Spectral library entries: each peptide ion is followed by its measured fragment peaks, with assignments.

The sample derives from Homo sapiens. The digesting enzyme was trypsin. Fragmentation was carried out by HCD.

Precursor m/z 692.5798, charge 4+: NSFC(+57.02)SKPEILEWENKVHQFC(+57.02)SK
mass=120.0806, height=0.50 imm. F
mass=129.1021, height=1.00 y1-H2O
mass=133.0428, height=0.20 imm. C(cam)
mass=136.0755, height=0.22
mass=147.1125, height=0.24 y1
mass=157.0611, height=0.29
mass=159.0917, height=0.33 imm. W
mass=165.1022, height=0.14
mass=174.0874, height=0.38 a2
mass=175.1188, height=0.20
mass=198.1233, height=0.13
mass=199.1080, height=0.13 internal-PE-CO
mass=202.0821, height=0.36 b2
mass=207.1126, height=0.23
mass=215.1389, height=0.15
mass=216.1341, height=0.36 y2-H2O
mass=226.1548, height=0.20 internal-KP
mass=227.1026, height=0.31 internal-PE
mass=234.1445, height=0.12 y2
mass=244.1655, height=0.69
mass=296.1963, height=0.16
mass=304.1288, height=0.17
mass=308.1063, height=0.13 internal-FC(+57.02)
mass=316.1292, height=0.12 internal-EW
mass=340.1866, height=0.22 internal-PEI
mass=349.1501, height=0.15 b3
mass=376.1644, height=0.12 y3-H2O
mass=394.1758, height=0.26 y3
mass=403.6843, height=0.14 y6++
mass=500.2834, height=0.30
mass=536.3020, height=0.12
mass=541.2444, height=0.31 y4
mass=574.2895, height=0.12 y9++
mass=620.2365, height=0.19
mass=628.3783, height=0.16
mass=638.8069, height=0.15 y10++
mass=652.2786, height=0.12 y5-NH3
mass=669.3018, height=0.31 y5
mass=731.8486, height=0.54 y11++
mass=787.8703, height=0.16
mass=788.3624, height=0.14
mass=791.4442, height=0.23
mass=796.3710, height=0.28 y12++
mass=806.3594, height=0.58 y6
mass=807.3743, height=0.21
mass=852.9160, height=0.13 y13++
mass=853.4169, height=0.17 y13++ isotope
mass=904.5327, height=0.21
mass=905.4295, height=0.20 y7
mass=909.9573, height=0.13
mass=917.4208, height=0.13
mass=936.4482, height=0.14
mass=940.5585, height=0.42
mass=956.4438, height=0.16
mass=958.4747, height=0.15
mass=976.4825, height=0.13
mass=1013.9979, height=0.18 y16-NH3++
mass=1022.5016, height=0.33 y16++
mass=1101.5293, height=0.14
mass=1147.5645, height=0.24 y9
mass=1276.6328, height=0.13
mass=1462.7009, height=0.14 y11
mass=1592.7335, height=0.15
mass=1706.7751, height=0.12
ID confidence: firm